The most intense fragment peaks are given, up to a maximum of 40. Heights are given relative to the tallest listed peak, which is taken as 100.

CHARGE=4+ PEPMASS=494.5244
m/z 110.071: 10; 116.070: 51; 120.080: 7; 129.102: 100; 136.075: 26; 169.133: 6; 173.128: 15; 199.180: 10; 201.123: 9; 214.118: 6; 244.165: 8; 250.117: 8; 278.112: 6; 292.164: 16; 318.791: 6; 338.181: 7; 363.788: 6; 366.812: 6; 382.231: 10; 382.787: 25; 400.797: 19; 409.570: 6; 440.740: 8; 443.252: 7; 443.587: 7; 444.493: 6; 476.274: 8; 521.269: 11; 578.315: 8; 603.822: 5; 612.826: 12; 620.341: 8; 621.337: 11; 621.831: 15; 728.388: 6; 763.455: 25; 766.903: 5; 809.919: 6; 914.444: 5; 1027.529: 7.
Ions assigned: 116.070 = y1, 244.165 = y2, 521.269 = y4, 620.341 = y5, 444.493 = y14^4, 621.337 = y15^3, 201.123 = b2, 338.181 = b3, 1027.529 = b8, 578.315 = b9^2, 621.831 = b10^2, 440.740 = b7-H2O^2, 612.826 = b10-H2O^2, 173.128 = a2, 110.071 = imm. H, 136.075 = imm. Y
Peptide call: LSHLRQYEKSIVNYKP (very high)
PTMs: none
Organism: Homo sapiens

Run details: Source organism: Homo sapiens. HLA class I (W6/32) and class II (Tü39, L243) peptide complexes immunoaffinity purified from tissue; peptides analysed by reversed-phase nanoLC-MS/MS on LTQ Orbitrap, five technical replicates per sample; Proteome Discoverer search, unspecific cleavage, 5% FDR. Measurement was carried out with no protease digestion. MS/MS on LTQ Orbitrap, fragmentation by HCD.